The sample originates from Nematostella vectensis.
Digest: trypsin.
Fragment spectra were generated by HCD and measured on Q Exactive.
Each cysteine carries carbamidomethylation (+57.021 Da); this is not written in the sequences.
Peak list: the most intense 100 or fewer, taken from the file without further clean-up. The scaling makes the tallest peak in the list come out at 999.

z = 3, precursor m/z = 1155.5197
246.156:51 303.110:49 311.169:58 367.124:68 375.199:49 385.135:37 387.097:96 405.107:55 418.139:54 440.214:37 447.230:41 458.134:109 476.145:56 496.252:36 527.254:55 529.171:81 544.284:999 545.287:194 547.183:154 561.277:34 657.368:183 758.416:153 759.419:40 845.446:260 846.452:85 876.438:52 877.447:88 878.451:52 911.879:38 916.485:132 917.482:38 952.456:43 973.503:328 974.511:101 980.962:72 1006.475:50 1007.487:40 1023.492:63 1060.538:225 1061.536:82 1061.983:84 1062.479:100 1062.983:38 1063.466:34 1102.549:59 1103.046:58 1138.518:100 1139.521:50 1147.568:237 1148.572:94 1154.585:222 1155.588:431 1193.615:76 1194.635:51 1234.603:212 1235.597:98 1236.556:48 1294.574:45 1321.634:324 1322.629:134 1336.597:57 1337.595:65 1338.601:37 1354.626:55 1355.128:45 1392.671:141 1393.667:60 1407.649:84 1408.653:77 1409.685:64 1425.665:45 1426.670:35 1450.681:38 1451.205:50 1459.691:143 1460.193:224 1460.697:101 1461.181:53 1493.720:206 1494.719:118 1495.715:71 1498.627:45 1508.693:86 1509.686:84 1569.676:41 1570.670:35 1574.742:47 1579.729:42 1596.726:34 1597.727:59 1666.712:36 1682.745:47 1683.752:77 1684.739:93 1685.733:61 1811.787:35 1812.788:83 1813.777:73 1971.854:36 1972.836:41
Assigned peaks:
mz,ion
544.284,y5
973.503,y10
1321.634,y14
845.446,y8
1147.568,y12
1060.538,y11
1460.193,y30^2+i
1234.603,y13
1493.720,y16
545.287,y5+i
657.368,y6
547.183,b5
758.416,y7
1459.691,y30^2
1392.671,y15
1322.629,y14+i
916.485,y9
1494.719,y16+i
458.134,b4-18
1460.697,y30^2+2i
974.511,y10+i
1235.597,y13+i
387.097,b3-18
1148.572,y12+i
846.452,y8+i
1061.536,y11+i
529.171,b5-18
1495.715,y16+2i
1393.667,y15+i
476.145,b4
405.107,b3
527.254,y5-17
1354.626,y28^2
418.139,internal-DCAA
303.110,internal-CAA
1498.627,b14
1355.128,y28^2+i
447.230,y4
1569.676,b15
759.419,y7+i
1450.681,y30-18^2
917.482,y9+i
1971.854,b19
1570.670,b15+i
1063.466,b21-18^2
Sequence: EDCAAPLGMTDHSIADSSITASSSSGASTLPSQGR (very strong)
Modifications: only the fixed ones | Formula: C138H226N42O58S2 | Precursor error: -2.7 ppm | Matched intensity: 62% | Cleavages seen: 19 of 34 | Protein: F5/8 type C domain-containing protein (NEMVEDRAFT_v1g129973, A7SSH2) | Taxon: Nematostella vectensis